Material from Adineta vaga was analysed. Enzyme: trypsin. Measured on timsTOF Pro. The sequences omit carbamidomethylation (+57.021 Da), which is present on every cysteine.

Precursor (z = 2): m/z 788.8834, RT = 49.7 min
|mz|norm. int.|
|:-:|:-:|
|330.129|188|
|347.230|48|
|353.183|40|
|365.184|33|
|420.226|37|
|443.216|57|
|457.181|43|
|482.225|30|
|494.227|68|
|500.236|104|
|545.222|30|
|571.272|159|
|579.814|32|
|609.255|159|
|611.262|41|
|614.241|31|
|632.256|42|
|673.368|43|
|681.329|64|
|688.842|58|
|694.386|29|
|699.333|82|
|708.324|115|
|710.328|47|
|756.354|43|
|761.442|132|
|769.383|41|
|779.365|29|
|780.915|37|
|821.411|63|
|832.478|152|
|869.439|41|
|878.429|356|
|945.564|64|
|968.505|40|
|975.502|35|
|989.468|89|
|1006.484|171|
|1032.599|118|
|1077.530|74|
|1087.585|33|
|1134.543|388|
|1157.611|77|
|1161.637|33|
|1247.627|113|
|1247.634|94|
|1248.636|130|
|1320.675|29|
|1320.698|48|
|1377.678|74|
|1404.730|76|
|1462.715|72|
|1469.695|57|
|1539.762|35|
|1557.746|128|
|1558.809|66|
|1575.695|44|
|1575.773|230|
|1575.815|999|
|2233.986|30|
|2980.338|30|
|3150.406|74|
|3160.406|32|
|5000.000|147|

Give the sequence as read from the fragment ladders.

A neutral mass of 1575.752 Da follows from the precursor at m/z 788.8834 with charge 2+.

We read the y series from the C-terminus, starting from water plus a proton (19.018):
y? 365.184: +346.166 = a gap of unknown composition
y? 494.227: +129.043 = E
y? 609.255: +115.028 = D
y? 708.324: +99.069 = V
y? 821.411: +113.087 = L/I
y? 878.429: +57.018 = G
y? 1006.484: +128.055 = Q
y? 1077.530: +71.046 = A
y? 1134.543: +57.013 = G
y? 1247.627: +113.084 = L/I
Gap from the last y ion to MH+: 329.13 = a gap of unknown composition

b ladder (N-terminus first), start = proton (1.007):
b? 330.129: +329.122 = a gap of unknown composition
b? 443.216: +113.087 = L/I
b? 500.236: +57.020 = G
b? 571.272: +71.036 = A
b? 699.333: +128.061 = Q
b? 756.354: +57.021 = G
b? 869.439: +113.085 = L/I
b? 968.505: +99.066 = V

The steps fix [gap 329.122]LGAQGLVDE[gap 346.166], where a mass stands for residues that they leave open. L = Leu or Ile.

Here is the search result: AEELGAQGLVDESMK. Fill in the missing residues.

Gap 329.122 -> AEE (329.122)
Gap 346.166 -> SMK (346.167)
Peptide mass: 1575.745 Da (calculated).

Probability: 0.99
Matched peaks: b3 = 330.13; y3 = 365.18; b4 = 443.22; b5-H2O = 482.23; y4 = 494.23; b5 = 500.24; b6 = 571.27; y5 = 609.26; b7-H2O = 681.33; y13²⁺ = 688.84; b7 = 699.33; y6 = 708.32; b8 = 756.35; y7 = 821.41; b9 = 869.44; y8 = 878.43; b10 = 968.51; y9-NH3 = 989.47; y9 = 1006.48; y10 = 1077.53; y11 = 1134.54; y12 = 1247.63; y12+i = 1248.64